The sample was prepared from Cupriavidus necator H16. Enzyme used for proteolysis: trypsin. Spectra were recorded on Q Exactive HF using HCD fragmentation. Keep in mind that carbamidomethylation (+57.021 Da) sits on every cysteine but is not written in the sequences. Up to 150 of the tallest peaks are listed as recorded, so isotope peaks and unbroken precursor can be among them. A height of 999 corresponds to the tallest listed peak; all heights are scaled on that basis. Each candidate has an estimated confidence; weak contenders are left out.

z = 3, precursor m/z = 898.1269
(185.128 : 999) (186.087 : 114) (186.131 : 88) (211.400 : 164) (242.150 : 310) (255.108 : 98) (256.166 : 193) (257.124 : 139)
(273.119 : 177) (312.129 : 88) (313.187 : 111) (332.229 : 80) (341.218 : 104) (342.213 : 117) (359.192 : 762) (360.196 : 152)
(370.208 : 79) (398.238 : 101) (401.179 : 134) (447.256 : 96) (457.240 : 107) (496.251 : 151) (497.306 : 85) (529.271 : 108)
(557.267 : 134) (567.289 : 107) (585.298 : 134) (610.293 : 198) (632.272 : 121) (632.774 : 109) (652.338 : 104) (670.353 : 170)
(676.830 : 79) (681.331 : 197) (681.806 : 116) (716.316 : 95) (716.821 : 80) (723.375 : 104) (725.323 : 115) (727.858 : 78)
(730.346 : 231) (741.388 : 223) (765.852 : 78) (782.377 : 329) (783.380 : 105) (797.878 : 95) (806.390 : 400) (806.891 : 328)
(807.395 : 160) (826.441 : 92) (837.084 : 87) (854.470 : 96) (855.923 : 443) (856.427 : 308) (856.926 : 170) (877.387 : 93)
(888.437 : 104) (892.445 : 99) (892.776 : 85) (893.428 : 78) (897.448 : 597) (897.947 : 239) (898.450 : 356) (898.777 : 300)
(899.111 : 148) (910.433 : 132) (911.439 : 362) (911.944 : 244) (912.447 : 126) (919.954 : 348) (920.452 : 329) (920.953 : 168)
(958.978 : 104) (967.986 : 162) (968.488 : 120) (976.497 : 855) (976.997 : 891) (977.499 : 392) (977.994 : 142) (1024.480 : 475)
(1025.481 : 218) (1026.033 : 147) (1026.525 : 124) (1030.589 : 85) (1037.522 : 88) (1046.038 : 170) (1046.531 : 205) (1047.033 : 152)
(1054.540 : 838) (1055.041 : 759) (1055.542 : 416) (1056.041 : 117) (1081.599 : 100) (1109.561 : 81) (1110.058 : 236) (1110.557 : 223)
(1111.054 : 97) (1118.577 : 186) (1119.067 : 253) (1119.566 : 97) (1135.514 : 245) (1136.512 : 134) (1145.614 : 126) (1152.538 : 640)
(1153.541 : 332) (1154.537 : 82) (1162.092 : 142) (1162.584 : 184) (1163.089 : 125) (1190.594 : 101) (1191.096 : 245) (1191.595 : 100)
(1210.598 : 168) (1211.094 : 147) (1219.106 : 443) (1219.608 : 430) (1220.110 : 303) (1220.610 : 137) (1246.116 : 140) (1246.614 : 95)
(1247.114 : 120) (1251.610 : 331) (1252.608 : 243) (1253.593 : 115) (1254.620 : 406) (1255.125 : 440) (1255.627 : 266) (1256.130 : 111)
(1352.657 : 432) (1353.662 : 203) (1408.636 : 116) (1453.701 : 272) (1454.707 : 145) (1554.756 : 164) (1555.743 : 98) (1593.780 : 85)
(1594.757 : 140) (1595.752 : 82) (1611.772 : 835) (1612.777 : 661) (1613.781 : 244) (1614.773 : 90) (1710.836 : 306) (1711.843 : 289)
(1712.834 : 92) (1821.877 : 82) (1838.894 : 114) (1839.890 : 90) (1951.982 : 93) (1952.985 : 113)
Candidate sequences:
- ALAGGSQGVLQVGTTTVQNQTANHPDK (0.99)
Modified residues: none
Elemental formula: C112H186N36O41
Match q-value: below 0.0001
Protein: PTS sugar transporter subunit IIA (fruA, Q0KEU6)
Location: 115-141
Order not shown by the fragments: A1-L2, P25-K27
Peak assignments:
| m/z | ion |
|---|---|
| 185.128 | b2 |
| 976.997 | y18++ M+1 |
| 976.497 | y18++ |
| 1054.540 | y20++ |
| 1611.772 | y15 |
| 359.192 | y3 |
| 1055.041 | y20++ M+1 |
| 1612.777 | y15 M+1 |
| 1152.538 | y10 |
| 1024.480 | y9 |
| 855.923 | y16++ |
| 1219.106 | y24++ |
| 1255.125 | y25++ M+1 |
| 1352.657 | y12 |
| 1219.608 | y24++ M+1 |
| 1055.542 | y20++ M+2 |
| 1254.620 | y25++ |
| 806.390 | y15++ |
| 977.499 | y18++ M+2 |
| 911.439 | y17-NH3++ |
| 919.954 | y17++ |
| 1153.541 | y10 M+1 |
| 1251.610 | y11 |
| 782.377 | y7 |
| 920.452 | y17++ M+1 |
| 806.891 | y15++ M+1 |
| 242.150 | internal LQ |
| 856.427 | y16++ M+1 |
| 1710.836 | y16 |
| 1220.110 | y24++ M+2 |
| 1711.843 | y16 M+1 |
| 1453.701 | y13 |
| 1255.627 | y25++ M+2 |
| 1135.514 | y10-NH3 |
| 1191.096 | y23++ M+1 |
| 911.944 | y17-NH3++ M+1 |
| 1613.781 | y15 M+2 |
| 1252.608 | y11 M+1 |
| 1110.058 | y21-NH3++ |
| 741.388 | b9 |
| 1110.557 | y21-NH3++ M+1 |
| 1025.481 | y9 M+1 |
| 1353.662 | y12 M+1 |
| 610.293 | y5 |
| 681.331 | y6 |
| 256.166 | b3 |
| 1118.577 | y21++ |
| 1162.584 | y22++ M+1 |
| 273.119 | internal GSQ |
| 856.926 | y16++ M+2 |
| 920.953 | y17++ M+2 |
| 1210.598 | y24-NH3++ |
| 1554.756 | y14 |
| 967.986 | y18-NH3++ |
| 807.395 | y15++ M+2 |
| 360.196 | y3 M+1 |
| 496.251 | y4 |
| 1026.033 | y19++ |
| 1211.094 | y24-NH3++ M+1 |
| 1454.707 | y13 M+1 |
| 1162.092 | y22++ |
| 977.994 | y18++ M+3 |
| 1594.757 | y15-NH3 |
| 1246.116 | y25-NH3++ |
| 1220.610 | y24++ M+3 |
| 1136.512 | y10-NH3 M+1 |
| 585.298 | b7 |
| 910.433 | y8 |
| 912.447 | y17-NH3++ M+2 |
| 1163.089 | y22++ M+2 |
| 968.488 | y18-NH3++ M+1 |
| 1247.114 | y25-NH3++ M+2 |
| 1056.041 | y20++ M+3 |
| 342.213 | a5 |
| 186.087 | internal QG |
| 1838.894 | y17 |
| 1952.985 | y18 M+1 |
| 313.187 | b4 |
| 1256.130 | y25++ M+3 |
| 457.240 | b6 |
| 567.289 | b7-H2O |
| 783.380 | y7 M+1 |
| 341.218 | internal VLQ |
| 723.375 | b9-H2O |
| 1190.594 | y23++ |
| 398.238 | internal QGVL |
| 1081.599 | b12 |
| 1191.595 | y23++ M+2 |
| 892.445 | precursor-NH3+++ |
| 255.108 | internal GSQ-H2O |
| 1111.054 | y21-NH3++ M+2 |
| 854.470 | b10 |
| 1246.614 | y25-NH3++ M+1 |
| 797.878 | y15-NH3++ |
| 1951.982 | y18 |
| 1712.834 | y16 M+2 |
| 1839.890 | y17 M+1 |
| 1614.773 | y15 M+3 |
| 186.131 | b2 M+1 |
| 892.776 | precursor-NH3+++ M+1 |
| 1595.752 | y15-NH3 M+1 |
| 1154.537 | y10 M+2 |
| 1821.877 | y17-NH3 |
| 1109.561 | y21-H2O++ |
| 370.208 | b5 |
| 676.830 | y12++ |